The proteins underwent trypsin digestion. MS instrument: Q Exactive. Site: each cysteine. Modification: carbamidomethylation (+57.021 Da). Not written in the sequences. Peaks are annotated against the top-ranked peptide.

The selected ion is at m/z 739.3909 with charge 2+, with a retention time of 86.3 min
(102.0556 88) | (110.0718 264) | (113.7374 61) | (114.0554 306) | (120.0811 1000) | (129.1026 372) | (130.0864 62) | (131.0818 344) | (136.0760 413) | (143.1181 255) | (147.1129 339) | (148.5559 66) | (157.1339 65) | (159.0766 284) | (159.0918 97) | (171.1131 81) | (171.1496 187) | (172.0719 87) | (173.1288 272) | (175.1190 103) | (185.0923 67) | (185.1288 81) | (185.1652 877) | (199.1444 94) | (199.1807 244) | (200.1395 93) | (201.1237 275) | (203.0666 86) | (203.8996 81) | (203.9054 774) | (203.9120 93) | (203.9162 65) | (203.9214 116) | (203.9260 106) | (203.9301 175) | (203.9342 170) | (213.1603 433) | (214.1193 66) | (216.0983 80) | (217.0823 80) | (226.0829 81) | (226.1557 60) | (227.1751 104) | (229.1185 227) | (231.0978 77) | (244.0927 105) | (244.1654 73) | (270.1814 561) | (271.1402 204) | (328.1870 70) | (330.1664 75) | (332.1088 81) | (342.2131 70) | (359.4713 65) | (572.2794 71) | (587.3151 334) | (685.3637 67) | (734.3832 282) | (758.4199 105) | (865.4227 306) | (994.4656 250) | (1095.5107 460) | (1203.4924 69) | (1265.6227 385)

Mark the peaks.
{"Imm-F": 120.0811, "a2": 185.1652, "b3": 270.1814, "y9": 1095.5107, "b2": 213.1603, "y11": 1265.6227, "y5": 587.3151, "y7": 865.4227, "y6": 734.3832, "y8": 994.4656, "y1": 175.1190, "Imm-E": 102.0556}

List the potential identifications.
LVGLTEMFPESVR
Estimated probability: 0.99

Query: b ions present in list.
b2 and b3.